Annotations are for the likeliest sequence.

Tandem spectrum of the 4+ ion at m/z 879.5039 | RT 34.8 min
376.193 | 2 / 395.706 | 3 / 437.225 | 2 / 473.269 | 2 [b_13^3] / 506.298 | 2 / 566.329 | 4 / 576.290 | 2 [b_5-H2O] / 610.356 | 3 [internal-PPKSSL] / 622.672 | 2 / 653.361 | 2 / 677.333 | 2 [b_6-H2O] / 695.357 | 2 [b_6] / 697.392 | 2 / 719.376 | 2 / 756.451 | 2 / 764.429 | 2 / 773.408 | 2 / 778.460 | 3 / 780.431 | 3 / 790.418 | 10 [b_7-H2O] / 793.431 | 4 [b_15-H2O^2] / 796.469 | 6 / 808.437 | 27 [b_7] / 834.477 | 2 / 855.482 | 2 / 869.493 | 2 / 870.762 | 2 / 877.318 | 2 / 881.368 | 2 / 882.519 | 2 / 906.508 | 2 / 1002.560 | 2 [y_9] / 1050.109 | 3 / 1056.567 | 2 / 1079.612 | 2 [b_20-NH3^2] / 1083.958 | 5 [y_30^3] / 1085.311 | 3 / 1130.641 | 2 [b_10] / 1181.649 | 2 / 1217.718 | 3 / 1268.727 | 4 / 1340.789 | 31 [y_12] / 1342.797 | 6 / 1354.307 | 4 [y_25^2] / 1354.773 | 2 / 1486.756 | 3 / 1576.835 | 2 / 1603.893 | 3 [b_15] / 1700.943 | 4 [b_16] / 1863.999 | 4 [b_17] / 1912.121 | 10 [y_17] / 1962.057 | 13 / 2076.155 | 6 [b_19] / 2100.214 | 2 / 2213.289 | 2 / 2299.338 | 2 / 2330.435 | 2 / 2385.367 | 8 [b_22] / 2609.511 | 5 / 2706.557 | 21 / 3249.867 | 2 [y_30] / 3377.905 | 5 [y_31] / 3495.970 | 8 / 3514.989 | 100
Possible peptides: {"HQQTVTIPPKSSLSVPYVIVPLKTGLQEVEVK": "90%"}
PTMs: none; Chemical formula: C161H268N40O47; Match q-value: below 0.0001; Source protein: Complement C3 (C3, P01024); Residues: 882-913; Taxon: Homo sapiens; Observed mass: 3513.986 Da; Residues the ladder does not order: Q3-T6, P8-K10, S11-L13, S14-V15, V18-I19, P21-L22, T24-K32

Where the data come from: The sample under study is from Homo sapiens. The proteins underwent trypsin digestion. Acquisition was done on maXis.